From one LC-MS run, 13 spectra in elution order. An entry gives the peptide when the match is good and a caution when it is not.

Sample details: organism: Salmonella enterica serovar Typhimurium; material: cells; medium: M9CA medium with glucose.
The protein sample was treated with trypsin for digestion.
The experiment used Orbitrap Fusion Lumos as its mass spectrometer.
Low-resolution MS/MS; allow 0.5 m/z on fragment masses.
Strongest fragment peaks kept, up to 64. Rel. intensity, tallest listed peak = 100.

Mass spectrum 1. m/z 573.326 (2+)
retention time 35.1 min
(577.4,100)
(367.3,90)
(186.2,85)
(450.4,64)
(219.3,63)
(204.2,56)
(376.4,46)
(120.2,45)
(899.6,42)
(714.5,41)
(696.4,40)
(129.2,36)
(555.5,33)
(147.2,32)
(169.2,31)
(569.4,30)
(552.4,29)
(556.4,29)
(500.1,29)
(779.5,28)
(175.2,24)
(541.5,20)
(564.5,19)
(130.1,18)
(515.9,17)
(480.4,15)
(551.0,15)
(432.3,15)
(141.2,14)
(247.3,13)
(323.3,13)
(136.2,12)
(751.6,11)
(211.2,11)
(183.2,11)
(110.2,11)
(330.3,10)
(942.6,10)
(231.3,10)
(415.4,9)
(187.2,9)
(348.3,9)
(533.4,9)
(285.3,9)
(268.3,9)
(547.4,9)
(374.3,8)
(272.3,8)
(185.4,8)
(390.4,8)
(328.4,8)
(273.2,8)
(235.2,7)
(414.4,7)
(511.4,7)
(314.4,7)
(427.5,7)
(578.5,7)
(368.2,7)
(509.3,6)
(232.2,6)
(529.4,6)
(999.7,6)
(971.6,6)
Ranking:
- FVK(+57.02)HPIYGK 75%
Fragment annotation: {"110.2": "Imm-H", "129.2": "y1-H2O", "136.2": "Imm-Y", "147.2": "y1", "186.2": "y2-H2O", "204.2": "y2", "219.3": "a2", "247.3": "b2", "285.3": "b4^2", "367.3": "y3", "368.2": "y3 isotope", "390.4": "b6^2", "414.4": "b3-H2O", "415.4": "b3-NH3", "432.3": "b3", "450.4": "y7^2", "480.4": "y4", "500.1": "y8^2", "552.4": "b4-NH3", "564.5": "precursor-H2O^2", "569.4": "b4", "577.4": "y5", "578.5": "y5 isotope", "714.5": "y6", "751.6": "a6", "779.5": "b6", "899.6": "y7", "942.6": "b7", "971.6": "a8", "999.7": "b8"}

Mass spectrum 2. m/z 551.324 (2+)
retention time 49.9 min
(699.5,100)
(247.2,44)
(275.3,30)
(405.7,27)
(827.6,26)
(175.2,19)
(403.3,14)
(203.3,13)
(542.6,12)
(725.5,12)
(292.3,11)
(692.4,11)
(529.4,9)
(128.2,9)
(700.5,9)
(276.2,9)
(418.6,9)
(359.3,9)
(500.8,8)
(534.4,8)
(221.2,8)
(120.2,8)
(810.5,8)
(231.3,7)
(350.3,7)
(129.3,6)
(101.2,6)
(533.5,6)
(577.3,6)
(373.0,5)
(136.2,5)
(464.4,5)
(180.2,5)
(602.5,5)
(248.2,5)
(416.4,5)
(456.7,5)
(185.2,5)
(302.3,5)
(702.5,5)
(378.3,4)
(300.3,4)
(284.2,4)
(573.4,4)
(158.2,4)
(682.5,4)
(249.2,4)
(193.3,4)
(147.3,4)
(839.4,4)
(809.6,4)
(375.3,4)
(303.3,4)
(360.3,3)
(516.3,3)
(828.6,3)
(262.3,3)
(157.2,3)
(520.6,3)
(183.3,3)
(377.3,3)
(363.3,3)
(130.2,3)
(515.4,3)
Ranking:
- (+26.02)-TFQPSVLKR 70%
Fragment annotation: {"120.2": "Imm-F", "128.2": "b1", "157.2": "y1-H2O", "158.2": "y1-NH3", "175.2": "y1", "247.2": "a2", "275.3": "b2", "303.3": "y2", "350.3": "y6^2", "375.3": "a3", "403.3": "b3", "416.4": "y3", "515.4": "y4", "542.6": "precursor-H2O^2", "602.5": "y5", "682.5": "y6-NH3", "699.5": "y6", "700.5": "y6 isotope", "809.6": "y7-H2O", "827.6": "y7", "828.6": "y7 isotope"}

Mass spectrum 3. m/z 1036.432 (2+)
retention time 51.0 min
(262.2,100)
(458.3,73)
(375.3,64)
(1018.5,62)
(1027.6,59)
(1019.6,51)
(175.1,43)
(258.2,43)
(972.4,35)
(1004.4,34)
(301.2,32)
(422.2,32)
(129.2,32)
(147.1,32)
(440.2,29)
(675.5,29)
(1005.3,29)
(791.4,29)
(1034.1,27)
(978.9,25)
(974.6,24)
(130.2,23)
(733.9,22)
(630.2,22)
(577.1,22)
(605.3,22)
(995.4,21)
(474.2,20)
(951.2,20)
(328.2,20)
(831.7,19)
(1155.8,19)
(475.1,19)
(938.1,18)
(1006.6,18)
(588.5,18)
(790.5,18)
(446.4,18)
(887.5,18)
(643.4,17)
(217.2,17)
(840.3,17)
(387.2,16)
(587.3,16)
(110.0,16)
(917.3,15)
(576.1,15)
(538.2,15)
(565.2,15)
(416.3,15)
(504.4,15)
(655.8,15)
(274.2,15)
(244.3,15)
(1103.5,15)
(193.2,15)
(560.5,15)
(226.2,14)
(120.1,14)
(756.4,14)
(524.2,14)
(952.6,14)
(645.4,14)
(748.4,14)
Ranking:
- (+42.01)-EGNDFYHEM(+15.99)TDSNVIDK 40%
- (+42.01)-EGNDFYHEM(+15.99)TDSNVLDK 40%
These differ only by I and L, which have the same mass.
Fragment annotation (top candidate): {"110.0": "Imm-H", "120.1": "Imm-F", "129.2": "y1-H2O", "147.1": "y1", "244.3": "y2-H2O", "262.2": "y2", "375.3": "y3", "440.2": "b4-H2O", "446.4": "y8^2", "458.3": "b4", "474.2": "y4", "577.1": "a5", "587.3": "b5-H2O", "588.5": "y5", "605.3": "b5", "675.5": "y6", "790.5": "y7", "887.5": "b7-H2O", "951.2": "y16^2", "1027.6": "precursor-H2O^2"}

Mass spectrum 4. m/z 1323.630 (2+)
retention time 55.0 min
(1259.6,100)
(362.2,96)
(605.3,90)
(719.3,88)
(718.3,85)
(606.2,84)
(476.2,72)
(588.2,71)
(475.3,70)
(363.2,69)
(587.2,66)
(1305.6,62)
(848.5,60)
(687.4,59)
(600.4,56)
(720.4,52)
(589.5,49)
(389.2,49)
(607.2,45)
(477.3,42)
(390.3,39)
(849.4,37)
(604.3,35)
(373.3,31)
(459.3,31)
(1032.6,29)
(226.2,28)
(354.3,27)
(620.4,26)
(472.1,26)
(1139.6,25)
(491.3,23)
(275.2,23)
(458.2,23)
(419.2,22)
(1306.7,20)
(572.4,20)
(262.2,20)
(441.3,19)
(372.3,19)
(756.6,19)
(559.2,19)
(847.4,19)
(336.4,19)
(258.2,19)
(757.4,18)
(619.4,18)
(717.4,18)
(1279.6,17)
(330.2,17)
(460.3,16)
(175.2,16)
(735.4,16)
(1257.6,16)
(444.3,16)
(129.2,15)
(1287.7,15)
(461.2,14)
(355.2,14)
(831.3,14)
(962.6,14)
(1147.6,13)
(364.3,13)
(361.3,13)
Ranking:
- KPQFVSPGQM(+15.99)GNIVDKFHEGGN(+0.98)DK 85%
Fragment annotation: {"129.2": "y1-H2O", "226.2": "b2", "262.2": "y2", "336.4": "b3-H2O", "354.3": "b3", "491.3": "y5", "572.4": "a5", "600.4": "b5", "620.4": "y6", "687.4": "b6", "1032.6": "y9", "1147.6": "y10", "1259.6": "y23^2", "1287.7": "b12"}

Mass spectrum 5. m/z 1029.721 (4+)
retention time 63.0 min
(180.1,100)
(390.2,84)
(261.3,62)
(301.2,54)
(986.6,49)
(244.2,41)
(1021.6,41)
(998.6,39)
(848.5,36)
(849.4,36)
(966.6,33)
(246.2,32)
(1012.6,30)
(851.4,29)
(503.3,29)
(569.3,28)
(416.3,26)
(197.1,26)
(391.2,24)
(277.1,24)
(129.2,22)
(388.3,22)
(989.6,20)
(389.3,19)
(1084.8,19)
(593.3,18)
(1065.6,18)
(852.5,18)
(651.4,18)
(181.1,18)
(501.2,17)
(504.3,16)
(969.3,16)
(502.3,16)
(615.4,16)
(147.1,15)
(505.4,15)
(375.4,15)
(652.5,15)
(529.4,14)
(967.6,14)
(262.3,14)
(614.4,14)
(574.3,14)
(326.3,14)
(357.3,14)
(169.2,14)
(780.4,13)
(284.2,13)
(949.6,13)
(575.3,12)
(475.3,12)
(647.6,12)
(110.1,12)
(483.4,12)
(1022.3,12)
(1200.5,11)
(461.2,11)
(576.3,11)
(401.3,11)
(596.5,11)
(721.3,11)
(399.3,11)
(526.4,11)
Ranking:
- LMEIAQQQHAQQQTAGADASANN(+0.98)AKDDDVVDAEFEEVK 20%
- LMEIAQQQHAQQQTAGADASAN(+0.98)NAKDDDVVDAEFEEVK 20%
- LMEIAQQ(+0.98)QHAQQQTAGADASANNAKDDDVVDAEFEEVK 10%
- LMEIAQ(+0.98)QQHAQQQTAGADASANNAKDDDVVDAEFEEVK 10%
Too few site-determining ions to place the modification firmly.
Fragment annotation (top candidate): {"110.1": "Imm-H", "129.2": "y1-H2O", "147.1": "y1", "244.2": "b4^2", "246.2": "y2", "326.3": "y5^2", "375.4": "y3", "651.4": "y5", "780.4": "y6", "851.4": "y7", "852.5": "y7 isotope", "966.6": "y8", "967.6": "y8 isotope", "989.6": "y28^3", "1065.6": "y9"}

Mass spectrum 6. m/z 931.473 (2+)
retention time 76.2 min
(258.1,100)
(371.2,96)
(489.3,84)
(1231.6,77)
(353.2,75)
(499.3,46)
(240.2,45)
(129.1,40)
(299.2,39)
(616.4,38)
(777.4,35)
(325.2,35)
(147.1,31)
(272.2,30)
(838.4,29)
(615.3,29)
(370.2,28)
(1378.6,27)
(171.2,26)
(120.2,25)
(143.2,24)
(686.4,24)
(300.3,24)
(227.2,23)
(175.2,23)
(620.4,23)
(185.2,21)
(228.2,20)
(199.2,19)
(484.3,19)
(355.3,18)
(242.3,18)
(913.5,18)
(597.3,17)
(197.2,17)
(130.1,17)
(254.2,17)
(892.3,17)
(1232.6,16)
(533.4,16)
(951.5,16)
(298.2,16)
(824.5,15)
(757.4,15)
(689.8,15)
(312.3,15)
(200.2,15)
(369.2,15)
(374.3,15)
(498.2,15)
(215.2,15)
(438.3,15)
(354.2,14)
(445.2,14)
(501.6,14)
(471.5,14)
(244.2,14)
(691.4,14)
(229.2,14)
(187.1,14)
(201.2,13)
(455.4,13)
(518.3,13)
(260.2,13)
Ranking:
- EQIIFPEIDYD(-18.01)KVDR 30%
- EQIIFPEIDYDKVD(-18.01)R 5%
Too few site-determining ions to place the modification firmly.
Fragment annotation (top candidate): {"120.2": "Imm-F", "175.2": "y1", "240.2": "b2-H2O", "258.1": "b2", "272.2": "y2-H2O", "353.2": "b3-H2O", "371.2": "b3", "484.3": "b4", "499.3": "y4-H2O", "597.3": "y5-NH3", "616.4": "y10^2", "689.8": "y11^2", "777.4": "y6", "892.3": "y7", "1231.6": "y10", "1232.6": "y10 isotope", "1378.6": "y11"}

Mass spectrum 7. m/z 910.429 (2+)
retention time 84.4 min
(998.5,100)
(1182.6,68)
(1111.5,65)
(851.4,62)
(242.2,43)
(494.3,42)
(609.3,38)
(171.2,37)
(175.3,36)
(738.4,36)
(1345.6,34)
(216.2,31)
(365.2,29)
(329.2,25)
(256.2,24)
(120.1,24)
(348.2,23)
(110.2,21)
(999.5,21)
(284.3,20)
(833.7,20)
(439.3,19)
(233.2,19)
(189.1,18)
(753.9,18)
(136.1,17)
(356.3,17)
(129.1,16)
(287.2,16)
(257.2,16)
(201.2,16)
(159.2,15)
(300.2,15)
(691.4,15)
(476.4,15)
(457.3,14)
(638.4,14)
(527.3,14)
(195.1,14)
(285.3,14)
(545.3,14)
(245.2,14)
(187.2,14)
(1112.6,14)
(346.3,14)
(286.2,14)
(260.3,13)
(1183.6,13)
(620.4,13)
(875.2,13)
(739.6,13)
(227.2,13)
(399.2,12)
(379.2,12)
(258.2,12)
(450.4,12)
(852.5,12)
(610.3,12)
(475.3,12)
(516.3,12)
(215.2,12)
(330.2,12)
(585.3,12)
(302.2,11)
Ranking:
- TSASQYALFLEDEW(+3.99)R 45%
- TSASQYALFIEDEW(+3.99)R 45%
These differ only by I and L, which have the same mass.
Fragment annotation (top candidate): {"120.1": "Imm-F", "136.1": "Imm-Y", "171.2": "b2-H2O", "175.3": "y1", "189.1": "b2", "242.2": "b3-H2O", "260.3": "b3", "329.2": "b4-H2O", "348.2": "y2-NH3", "365.2": "y2", "457.3": "b5-H2O", "475.3": "b5", "494.3": "y3", "609.3": "y4", "610.3": "y4 isotope", "620.4": "b6-H2O", "638.4": "b6", "691.4": "b7-H2O", "738.4": "y5", "851.4": "y6", "852.5": "y6 isotope", "998.5": "y7", "999.5": "y7 isotope", "1111.5": "y8", "1112.6": "y8 isotope", "1182.6": "y9", "1183.6": "y9 isotope", "1345.6": "y10"}

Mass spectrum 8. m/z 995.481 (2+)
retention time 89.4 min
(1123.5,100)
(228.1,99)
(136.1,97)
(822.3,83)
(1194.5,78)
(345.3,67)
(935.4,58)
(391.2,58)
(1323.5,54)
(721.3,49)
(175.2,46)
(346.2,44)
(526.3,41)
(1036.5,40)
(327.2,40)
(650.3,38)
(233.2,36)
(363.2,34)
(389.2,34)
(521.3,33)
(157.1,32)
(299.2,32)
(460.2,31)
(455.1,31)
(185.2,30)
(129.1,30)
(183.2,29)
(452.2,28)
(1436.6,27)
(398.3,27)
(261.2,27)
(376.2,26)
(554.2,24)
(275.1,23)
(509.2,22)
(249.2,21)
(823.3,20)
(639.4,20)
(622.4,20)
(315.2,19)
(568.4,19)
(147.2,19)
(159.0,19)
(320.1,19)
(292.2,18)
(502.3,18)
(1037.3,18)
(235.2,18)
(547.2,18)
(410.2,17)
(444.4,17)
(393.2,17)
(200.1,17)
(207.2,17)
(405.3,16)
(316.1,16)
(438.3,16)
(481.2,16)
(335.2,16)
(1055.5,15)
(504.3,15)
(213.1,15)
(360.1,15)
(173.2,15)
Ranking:
- GVAYYIEASTLTAEQW(+31.99)R 90%
Fragment annotation: {"129.1": "a2", "136.1": "Imm-Y", "157.1": "b2", "175.2": "y1", "200.1": "a3", "228.1": "b3", "363.2": "a4", "376.2": "y2-NH3", "391.2": "b4", "393.2": "y2", "504.3": "y3-NH3", "521.3": "y3", "526.3": "a5", "554.2": "b5", "639.4": "a6", "650.3": "y4", "721.3": "y5", "822.3": "y6", "823.3": "y6 isotope", "935.4": "y7", "1036.5": "y8", "1037.3": "y8 isotope", "1055.5": "b10", "1123.5": "y9", "1194.5": "y10", "1323.5": "y11", "1436.6": "y12"}

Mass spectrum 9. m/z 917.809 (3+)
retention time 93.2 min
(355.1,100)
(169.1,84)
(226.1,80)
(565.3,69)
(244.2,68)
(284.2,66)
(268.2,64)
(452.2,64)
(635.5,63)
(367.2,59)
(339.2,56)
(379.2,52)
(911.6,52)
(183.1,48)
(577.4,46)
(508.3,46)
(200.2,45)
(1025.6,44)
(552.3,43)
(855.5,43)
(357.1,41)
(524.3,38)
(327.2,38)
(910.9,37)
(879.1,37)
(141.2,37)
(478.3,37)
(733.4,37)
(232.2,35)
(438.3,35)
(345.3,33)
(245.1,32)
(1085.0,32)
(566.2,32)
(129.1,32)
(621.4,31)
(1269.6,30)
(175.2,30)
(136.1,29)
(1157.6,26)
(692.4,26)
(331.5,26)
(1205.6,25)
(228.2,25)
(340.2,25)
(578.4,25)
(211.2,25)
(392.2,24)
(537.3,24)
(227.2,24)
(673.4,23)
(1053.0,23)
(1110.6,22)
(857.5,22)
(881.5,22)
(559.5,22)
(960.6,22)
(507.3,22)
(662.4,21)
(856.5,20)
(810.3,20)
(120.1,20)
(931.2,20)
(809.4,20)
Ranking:
- (+26.02)-AAGEPLPAVVPAGPDNPM(+15.99)GLYALYIGR 90%
Fragment annotation: {"136.1": "Imm-Y", "141.2": "a2", "169.1": "b2", "175.2": "y1", "226.1": "b3", "232.2": "y2", "345.3": "y3", "355.1": "b4", "452.2": "b5", "508.3": "y4", "537.3": "a6", "565.3": "b6", "566.2": "b6 isotope", "621.4": "y5", "635.5": "y11^2", "662.4": "b7", "692.4": "y6", "733.4": "b8", "855.5": "y7", "856.5": "y7 isotope", "910.9": "y17^2", "960.6": "y18^2", "1025.6": "y9", "1269.6": "y11"}

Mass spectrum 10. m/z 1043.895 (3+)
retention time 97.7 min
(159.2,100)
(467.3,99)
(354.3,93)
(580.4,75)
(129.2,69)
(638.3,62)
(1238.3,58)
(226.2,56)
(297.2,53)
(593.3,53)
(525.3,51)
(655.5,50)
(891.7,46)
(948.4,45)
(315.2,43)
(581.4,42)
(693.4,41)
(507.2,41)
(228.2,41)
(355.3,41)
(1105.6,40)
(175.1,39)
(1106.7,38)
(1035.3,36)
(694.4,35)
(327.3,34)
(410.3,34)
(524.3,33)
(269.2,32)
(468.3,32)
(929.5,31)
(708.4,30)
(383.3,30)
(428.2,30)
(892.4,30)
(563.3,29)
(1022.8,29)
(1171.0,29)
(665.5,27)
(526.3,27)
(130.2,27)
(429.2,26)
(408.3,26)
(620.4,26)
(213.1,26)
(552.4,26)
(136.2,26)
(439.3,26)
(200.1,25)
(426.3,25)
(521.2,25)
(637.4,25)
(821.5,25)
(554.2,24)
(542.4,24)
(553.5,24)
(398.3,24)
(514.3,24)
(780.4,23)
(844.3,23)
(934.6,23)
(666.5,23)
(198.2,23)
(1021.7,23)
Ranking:
- GGTVLNIPQQLILPDTVHEGIIIN(+0.98)SAEMR 85%
Fragment annotation: {"175.1": "y1", "198.2": "b3-H2O", "297.2": "y5^2 or b4-H2O", "315.2": "b4", "428.2": "b5", "514.3": "a6", "542.4": "b6", "593.3": "y5", "637.4": "b7-H2O", "655.5": "b7", "708.4": "y6", "780.4": "b15^2", "821.5": "y7", "892.4": "y16^2", "934.6": "y8", "948.4": "y17^2", "1238.3": "y22^2"}

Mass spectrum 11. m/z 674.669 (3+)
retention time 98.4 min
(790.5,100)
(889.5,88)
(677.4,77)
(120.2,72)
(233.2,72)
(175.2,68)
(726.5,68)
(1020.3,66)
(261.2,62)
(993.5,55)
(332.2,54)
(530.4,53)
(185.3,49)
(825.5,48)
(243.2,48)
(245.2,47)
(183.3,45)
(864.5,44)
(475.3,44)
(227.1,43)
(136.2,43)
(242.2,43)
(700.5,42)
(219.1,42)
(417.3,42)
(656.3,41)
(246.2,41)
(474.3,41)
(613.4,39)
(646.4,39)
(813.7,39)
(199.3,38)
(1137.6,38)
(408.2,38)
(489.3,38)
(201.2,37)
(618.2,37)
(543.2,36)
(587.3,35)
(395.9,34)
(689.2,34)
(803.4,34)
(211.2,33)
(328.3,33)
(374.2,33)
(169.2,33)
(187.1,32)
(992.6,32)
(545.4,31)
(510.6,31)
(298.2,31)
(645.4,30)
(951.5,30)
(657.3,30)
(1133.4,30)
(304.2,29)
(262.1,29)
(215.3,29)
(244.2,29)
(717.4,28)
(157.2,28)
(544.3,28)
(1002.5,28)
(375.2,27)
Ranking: not identified

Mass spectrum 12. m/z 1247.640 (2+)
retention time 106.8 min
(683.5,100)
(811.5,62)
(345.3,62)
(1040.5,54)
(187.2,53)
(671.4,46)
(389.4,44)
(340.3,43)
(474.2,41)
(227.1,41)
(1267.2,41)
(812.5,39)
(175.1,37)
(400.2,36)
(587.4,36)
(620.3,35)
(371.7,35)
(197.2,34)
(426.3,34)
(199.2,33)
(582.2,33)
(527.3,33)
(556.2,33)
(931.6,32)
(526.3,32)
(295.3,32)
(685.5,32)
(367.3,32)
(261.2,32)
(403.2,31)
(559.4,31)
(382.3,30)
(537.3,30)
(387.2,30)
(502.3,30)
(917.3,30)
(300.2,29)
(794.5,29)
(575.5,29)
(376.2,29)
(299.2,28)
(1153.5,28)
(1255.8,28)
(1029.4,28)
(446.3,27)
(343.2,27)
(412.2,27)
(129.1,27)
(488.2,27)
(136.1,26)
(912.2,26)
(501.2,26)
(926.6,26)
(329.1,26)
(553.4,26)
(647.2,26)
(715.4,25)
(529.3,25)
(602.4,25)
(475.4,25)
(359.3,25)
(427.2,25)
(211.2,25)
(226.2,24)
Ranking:
- FGDSYTLIGSWLINDQPAGIGIR via the M+1 peak 90%
Fragment annotation: {"136.1": "Imm-Y", "175.1": "y1", "187.2": "b2-H2O", "345.3": "y3", "671.4": "b6", "683.5": "y7", "794.5": "y8-NH3", "811.5": "y8", "812.5": "y8 isotope", "912.2": "y17^2", "926.6": "y9", "1040.5": "y10", "1153.5": "y11"}

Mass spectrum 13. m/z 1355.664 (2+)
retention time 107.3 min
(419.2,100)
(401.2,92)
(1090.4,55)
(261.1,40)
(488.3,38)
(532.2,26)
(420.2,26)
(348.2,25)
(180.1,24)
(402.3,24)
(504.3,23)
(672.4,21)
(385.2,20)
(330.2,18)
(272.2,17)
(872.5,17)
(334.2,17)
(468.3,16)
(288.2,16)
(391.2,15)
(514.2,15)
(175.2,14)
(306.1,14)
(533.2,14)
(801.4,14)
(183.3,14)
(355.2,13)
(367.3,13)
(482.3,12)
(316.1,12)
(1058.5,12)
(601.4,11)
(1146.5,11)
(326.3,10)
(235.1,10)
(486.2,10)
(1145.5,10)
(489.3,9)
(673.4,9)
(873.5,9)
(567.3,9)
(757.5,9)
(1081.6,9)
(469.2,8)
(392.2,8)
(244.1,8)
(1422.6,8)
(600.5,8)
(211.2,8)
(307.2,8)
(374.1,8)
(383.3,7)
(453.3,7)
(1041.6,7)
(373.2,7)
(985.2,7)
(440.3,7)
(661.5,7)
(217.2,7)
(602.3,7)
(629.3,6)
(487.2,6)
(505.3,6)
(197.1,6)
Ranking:
- LM(+15.99)SAIPLNGVC(+57.02)DS(+27.99)YSWAEAISLLR 70%
- LM(+15.99)SAIPLNGVC(+57.02)DSYS(+27.99)WAEAISLLR 10%
Too few site-determining ions to place the modification firmly.
Fragment annotation (top candidate): {"175.2": "y1", "244.1": "b2-NH3", "261.1": "b2", "288.2": "y2", "330.2": "b3-H2O", "348.2": "b3", "383.3": "y3-H2O", "391.2": "a4", "401.2": "y3 or b4-H2O", "419.2": "b4", "420.2": "b4 isotope", "488.3": "y4", "489.3": "y4 isotope", "504.3": "a5", "514.2": "b5-H2O", "532.2": "b5", "601.4": "y5", "629.3": "b6", "672.4": "y6", "673.4": "y6 isotope", "801.4": "y7", "872.5": "y8", "873.5": "y8 isotope", "985.2": "y17^2", "1058.5": "y9", "1090.4": "y19^2", "1145.5": "y10", "1146.5": "y20^2"}